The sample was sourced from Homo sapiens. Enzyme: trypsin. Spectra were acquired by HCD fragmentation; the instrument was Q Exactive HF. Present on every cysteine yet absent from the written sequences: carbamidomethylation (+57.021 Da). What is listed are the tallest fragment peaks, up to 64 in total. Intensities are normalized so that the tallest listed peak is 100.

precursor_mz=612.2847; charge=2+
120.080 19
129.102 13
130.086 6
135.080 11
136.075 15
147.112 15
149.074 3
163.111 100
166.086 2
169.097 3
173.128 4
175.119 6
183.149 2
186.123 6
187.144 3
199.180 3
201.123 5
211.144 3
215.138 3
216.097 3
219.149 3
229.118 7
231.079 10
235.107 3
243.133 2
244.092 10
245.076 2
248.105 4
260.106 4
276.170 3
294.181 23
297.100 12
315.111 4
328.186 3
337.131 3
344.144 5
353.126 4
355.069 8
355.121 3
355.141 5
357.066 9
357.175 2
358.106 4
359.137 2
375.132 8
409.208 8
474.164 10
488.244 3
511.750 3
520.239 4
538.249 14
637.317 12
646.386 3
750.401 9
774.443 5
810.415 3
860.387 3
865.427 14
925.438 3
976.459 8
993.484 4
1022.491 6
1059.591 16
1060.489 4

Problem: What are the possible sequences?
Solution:
1. [+26.0157]-GM[+15.9949]QDLVEDFK	90%

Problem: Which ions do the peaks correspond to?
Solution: 120.080 = imm(F), 129.102 = y1-H2O, 130.086 = y1-NH3, 147.112 = y1, 231.079 = b2, 276.170 = y2-H2O, 294.181 = y2, 328.186 = internal DLV, 344.144 = internal VED, 357.175 = internal QDL, 359.137 = b3, 409.208 = y3, 474.164 = b4, 488.244 = y8-H2O 2+, 520.239 = y4-H2O, 538.249 = y4, 637.317 = y5, 750.401 = y6, 865.427 = y7, 976.459 = y8-NH3, 993.484 = y8

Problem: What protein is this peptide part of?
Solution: Keratin, type II cytoskeletal 6A (KRT6A, P02538), residues 241 to 250.

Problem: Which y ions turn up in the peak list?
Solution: y1, y2, y3, y4, y5, y6, y7 and y8.

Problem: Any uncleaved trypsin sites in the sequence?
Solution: There are none.

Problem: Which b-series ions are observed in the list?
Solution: b2, b3 and b4.